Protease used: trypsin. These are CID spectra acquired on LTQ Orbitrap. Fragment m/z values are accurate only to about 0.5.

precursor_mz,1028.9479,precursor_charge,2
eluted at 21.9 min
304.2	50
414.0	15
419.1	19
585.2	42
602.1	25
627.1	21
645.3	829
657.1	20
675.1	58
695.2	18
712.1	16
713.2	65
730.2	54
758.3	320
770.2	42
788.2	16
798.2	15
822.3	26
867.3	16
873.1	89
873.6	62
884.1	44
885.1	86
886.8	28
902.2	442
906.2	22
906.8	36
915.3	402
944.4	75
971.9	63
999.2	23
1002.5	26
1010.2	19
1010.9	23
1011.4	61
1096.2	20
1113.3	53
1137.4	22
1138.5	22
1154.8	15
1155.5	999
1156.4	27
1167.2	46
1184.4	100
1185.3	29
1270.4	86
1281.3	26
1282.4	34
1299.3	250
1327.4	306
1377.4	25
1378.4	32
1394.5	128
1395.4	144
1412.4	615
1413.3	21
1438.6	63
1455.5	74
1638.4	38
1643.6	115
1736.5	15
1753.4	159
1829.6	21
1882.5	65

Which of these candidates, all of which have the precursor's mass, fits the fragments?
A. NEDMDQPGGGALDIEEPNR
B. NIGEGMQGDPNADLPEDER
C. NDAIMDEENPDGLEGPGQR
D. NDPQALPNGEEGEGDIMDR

Result: B, NIGEGMQGDPNADLPEDER. b and y ions matched: 6 for A, 28 for B, 5 for C and 2 for D.

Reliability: 99%
Fragment matches: 304.2: y2 | 419.1: y3 | 645.3: y5 | 758.3: y6 | 873.1: y7 | 944.4: y8 | 1155.5: y10 | 1270.4: y11 | 1327.4: y12 | 1455.5: y13 | 1643.6: y15 | 822.3: y15^2 | 886.8: y16^2 | 1829.6: y17 | 915.3: y17^2 | 971.9: y18^2 | 414.0: b4 | 602.1: b6 | 730.2: b7 | 902.2: b9 | 999.2: b10 | 1113.3: b11 | 1184.4: b12 | 1299.3: b13 | 1412.4: b14 | 1638.4: b16 | 1753.4: b17 | 1882.5: b18 | 627.1: y5-18 | 1137.4: y10-18 | 1438.6: y13-17 | 906.2: y17-18^2 | 585.2: b6-17 | 712.1: b7-18 | 713.2: b7-17 | 770.2: b8-17 | 884.1: b9-18 | 885.1: b9-17 | 1096.2: b11-17 | 1167.2: b12-17 | 1281.3: b13-18 | 1282.4: b13-17 | 1394.5: b14-18 | 1395.4: b14-17 | 1736.5: b17-17 | 1185.3: b12 isotope | 1413.3: b14 isotope